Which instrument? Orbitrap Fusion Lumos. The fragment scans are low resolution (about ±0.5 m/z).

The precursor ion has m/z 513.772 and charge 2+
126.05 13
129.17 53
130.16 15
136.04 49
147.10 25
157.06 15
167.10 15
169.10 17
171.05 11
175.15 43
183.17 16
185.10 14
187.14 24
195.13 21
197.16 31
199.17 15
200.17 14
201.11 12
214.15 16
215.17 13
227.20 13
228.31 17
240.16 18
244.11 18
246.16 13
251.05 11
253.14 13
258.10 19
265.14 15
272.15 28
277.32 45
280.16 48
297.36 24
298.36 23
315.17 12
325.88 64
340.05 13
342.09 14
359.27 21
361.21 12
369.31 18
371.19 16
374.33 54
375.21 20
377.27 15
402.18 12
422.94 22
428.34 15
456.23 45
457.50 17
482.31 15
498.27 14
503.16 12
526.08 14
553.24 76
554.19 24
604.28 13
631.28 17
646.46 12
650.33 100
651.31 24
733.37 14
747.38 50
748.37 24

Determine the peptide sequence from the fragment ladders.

Converting the precursor at m/z 513.772 (2+) to neutral mass gives 1025.529 Da.

y ladder, starting at 19.018 for water plus a proton, read from the C-terminus:
y1 175.15: +156.13 = R
y3 359.27: +184.12 = possibly A + L/I, or P + S (order not shown)
y4 456.23: +96.96 = P
y5 553.24: +97.01 = P
y6 650.33: +97.09 = P
y7 747.38: +97.05 = P
Gap between the last y ion and the whole peptide (MH+): 279.16 = a gap of unknown composition

For the b series, read from the N-terminus and start from a proton (1.007):
b ion 183.17: +182.16 = a gap of unknown composition
b ion 280.16: +96.99 = P
b ion 377.27: +97.11 = P

Sequence with mass gaps: <182.16>PPPPP<184.12>R.

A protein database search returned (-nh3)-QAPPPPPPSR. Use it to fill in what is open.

182.16 = (-nh3)-QA (calculated 182.069)
184.12 = PS (calculated 184.085)
Total: 1025.529 Da calculated, 1025.529 Da from the precursor.

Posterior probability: 0.99
Peaks accounted for:
175.15	y1
359.27	y3
456.23	y4
553.24	y5
277.32	y5^2
650.33	y6
325.88	y6^2
747.38	y7
374.33	y7^2
422.94	y8^2
183.17	b2
280.16	b3
377.27	b4
157.06	y1-18